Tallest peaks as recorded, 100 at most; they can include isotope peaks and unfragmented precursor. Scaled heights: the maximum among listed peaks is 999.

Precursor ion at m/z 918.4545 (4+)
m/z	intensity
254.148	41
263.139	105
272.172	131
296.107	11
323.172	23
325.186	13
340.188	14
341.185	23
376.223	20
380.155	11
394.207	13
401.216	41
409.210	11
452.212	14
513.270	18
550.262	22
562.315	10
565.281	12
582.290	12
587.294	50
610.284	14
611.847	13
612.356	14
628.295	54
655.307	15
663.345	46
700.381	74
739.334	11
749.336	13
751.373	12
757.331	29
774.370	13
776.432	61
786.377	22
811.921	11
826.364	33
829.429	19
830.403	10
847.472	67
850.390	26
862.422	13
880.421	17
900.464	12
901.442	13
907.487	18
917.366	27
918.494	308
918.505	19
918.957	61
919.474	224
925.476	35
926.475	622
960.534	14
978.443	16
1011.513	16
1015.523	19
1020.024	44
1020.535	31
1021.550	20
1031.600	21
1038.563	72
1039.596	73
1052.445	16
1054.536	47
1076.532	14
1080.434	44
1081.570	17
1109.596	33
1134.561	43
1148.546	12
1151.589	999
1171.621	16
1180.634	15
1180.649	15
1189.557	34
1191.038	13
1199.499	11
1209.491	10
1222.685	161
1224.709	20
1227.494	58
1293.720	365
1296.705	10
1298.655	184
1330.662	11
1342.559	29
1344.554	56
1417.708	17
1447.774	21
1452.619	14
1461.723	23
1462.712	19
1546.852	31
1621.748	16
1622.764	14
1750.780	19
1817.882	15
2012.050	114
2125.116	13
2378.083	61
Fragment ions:
- 272.17: y2 +PR
- 401.22: y3 +E
- 587.29: y4 +W
- 700.38: y5 +L
- 829.43: y6 +E
- 926.48: y7 +P
- 1054.54: y8 +Q
- 1151.59: y9 +P
- 1298.66: y10 +F
- 1461.72: y11 +Y
- 1621.75: y12 +C(+57.02)
- 1750.78: y13 +E
- 2378.08: y20
- 263.14: b2 +YV
- 376.22: b3 +I
- 925.48: b8
- 1038.56: b9 +L
- 1222.69: b11 +LA
- 611.85: b11++
- 1293.72: b12 +A
- 1546.85: b15 +PGV
- 1134.56: y9-NH3
- 254.15: internal-PGV
- 323.17: internal-PQP
- 325.19: internal-APGV
- 340.19: internal-PEL
- 341.19: internal-PGVS
- 452.21: internal-PQPE
- 513.27: internal-PGVSAT
- 550.26: internal-PTDHV
- 655.31: internal-PELWE
- 663.35: internal-PTDHVL
- 751.37: internal-PQPELW
- 1622.76: y12 iso1
Interpretation: YVIPTDHVLLAAPGVSATDEC(+57.02)YFPQPELWEPR
How sure: 99%
Formula: C169H248N40O50S; Matched intensity: 62%; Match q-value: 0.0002; From protein: Eburicol 14-alpha-demethylase (SMACR_05737, A0A8S8ZRW9)

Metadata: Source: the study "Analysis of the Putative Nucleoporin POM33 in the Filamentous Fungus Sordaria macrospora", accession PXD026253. The analysed material came from Sordaria macrospora. Recorded for this sample: material: mycelium; medium: biomalt maize medium (BMM), liquid; time: 3 days growth; extract: anti-TagRFP-T pulldown, in-gel tryptic digest. Enzyme used for proteolysis: trypsin. Instrument | Q Exactive HF. Processing: isotope clusters collapsed and converted to charge 1; other peaks left as measured.